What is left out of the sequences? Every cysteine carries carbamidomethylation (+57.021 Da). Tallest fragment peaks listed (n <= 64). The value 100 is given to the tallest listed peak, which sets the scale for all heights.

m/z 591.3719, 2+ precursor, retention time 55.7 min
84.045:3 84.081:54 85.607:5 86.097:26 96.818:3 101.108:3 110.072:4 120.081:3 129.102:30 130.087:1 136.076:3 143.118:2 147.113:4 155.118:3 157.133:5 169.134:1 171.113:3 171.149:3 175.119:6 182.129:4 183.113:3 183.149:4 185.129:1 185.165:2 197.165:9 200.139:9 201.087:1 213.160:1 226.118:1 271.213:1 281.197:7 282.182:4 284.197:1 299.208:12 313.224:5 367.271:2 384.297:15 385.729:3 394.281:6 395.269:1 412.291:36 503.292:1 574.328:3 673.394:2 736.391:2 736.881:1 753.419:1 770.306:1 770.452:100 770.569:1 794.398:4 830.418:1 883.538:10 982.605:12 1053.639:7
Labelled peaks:
* 84.081 = imm(K-NH3)
* 86.097 = imm(L/I)
* 101.108 = a1+
* 143.118 = int. AV-CO
* 171.113 = int. AV
* 175.119 = y1+
* 182.129 = b2-H2O+
* 183.113 = b2-NH3+
* 185.165 = int. VI-CO
* 200.139 = b2+
* 213.160 = int. VI
* 271.213 = a3+
* 281.197 = b3-H2O+
* 282.182 = b3-NH3+
* 284.197 = int. AVI
* 299.208 = b3+
* 384.297 = a4+
* 385.729 = y8++
* 394.281 = b4-H2O+
* 395.269 = b4-NH3+
* 412.291 = b4+
* 503.292 = y5+
* 574.328 = y6+
* 673.394 = y7+
* 753.419 = y8-NH3+
* 770.452 = y8+
* 883.538 = y9+
* 982.605 = y10+
* 1053.639 = y11+
Match: KAVIPVAGLGTR [0.99]
Mods: none
Explained intensity: 77%
Source protein: UTP--glucose-1-phosphate uridylyltransferase (galU, P0AEP5)
Residues: 10-21
Species: Escherichia coli
Order not fixed by the main ion series: G8-T11

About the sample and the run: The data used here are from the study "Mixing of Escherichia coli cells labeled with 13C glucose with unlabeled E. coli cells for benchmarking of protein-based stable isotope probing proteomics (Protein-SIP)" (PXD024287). Biological source: Escherichia coli. Peptides were produced with trypsin as the protease. These are HCD spectra acquired on Q Exactive Plus.